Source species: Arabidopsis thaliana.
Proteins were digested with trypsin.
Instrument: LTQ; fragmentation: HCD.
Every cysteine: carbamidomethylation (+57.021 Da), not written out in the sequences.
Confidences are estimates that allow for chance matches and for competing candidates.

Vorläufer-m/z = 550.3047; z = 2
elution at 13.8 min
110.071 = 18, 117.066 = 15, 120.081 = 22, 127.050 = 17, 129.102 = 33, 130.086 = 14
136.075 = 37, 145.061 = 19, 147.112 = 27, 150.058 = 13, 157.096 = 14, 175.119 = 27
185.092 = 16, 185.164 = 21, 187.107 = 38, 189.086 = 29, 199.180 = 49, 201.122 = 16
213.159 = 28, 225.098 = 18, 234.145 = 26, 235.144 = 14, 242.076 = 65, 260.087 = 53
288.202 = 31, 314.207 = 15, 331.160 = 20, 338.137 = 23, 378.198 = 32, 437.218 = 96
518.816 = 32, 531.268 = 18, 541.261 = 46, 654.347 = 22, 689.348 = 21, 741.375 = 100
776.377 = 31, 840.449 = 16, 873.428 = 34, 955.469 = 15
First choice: LIPSASPAESK - 0.99
Chemical formula: C48H82N12O17
Bonds covered: 5 of 10
Observed mass: 1098.595 Da
Order not fixed by the main ion series: A5-E9
Peak labels: y1-H2O 129.102, y1-NH3 130.086, y1 147.112, a2 199.180, y2 234.145, y9++ 437.218, y7 689.348, y8 776.377, y9 873.428